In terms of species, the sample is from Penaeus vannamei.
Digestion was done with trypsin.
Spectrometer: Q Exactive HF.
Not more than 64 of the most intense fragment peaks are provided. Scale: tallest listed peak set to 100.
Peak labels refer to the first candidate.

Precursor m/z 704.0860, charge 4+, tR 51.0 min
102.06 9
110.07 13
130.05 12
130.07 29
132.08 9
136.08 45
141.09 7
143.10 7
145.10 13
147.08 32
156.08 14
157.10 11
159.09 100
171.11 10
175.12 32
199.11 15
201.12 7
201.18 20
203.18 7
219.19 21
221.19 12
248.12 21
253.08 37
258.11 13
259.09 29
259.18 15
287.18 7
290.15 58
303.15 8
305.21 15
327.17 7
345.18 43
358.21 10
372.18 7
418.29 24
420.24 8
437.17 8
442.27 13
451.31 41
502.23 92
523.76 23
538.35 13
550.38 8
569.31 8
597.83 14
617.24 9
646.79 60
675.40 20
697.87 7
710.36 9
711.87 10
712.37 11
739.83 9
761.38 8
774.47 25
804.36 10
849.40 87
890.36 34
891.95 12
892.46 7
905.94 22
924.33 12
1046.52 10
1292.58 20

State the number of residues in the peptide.
Its length is 21 residues.

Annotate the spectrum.
175.12: y_1 +R
290.15: y_2 +D
502.23: y_4 +PD
617.24: y_5 +D
890.36: y_7 +WS
418.29: b_1 +(itraq8)-L
675.40: b_3 +QE
774.47: b_4 +V
569.31: b_7²⁺ +PHE
597.83: b_8²⁺ +G
711.87: b_10²⁺ +PM
849.40: b_12²⁺ +C(cam)D
905.94: b_13²⁺ +L
437.17: y_7-NH3²⁺
1046.52: b_15-H2O²⁺
258.11: int(QE)
102.06: E immonium
110.07: H immonium
159.09: W immonium
712.37: b_10²⁺ 13C

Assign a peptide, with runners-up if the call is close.
(itraq8)-LQEVPHEGPMC(cam)DLLWSDPDDR
Conf.: confident

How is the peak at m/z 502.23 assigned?
Ion: y_4. m/z: 502.23. Corresponds to the last 4 residues (PDDR), charge 1+.

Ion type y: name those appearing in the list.
y1, y2, y4, y5 and y7.

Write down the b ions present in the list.
b1, b3, b4, b7, b8, b10, b12 and b13.

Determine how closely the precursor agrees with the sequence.
m/z (calc) = 704.0849; error = +1.6 ppm.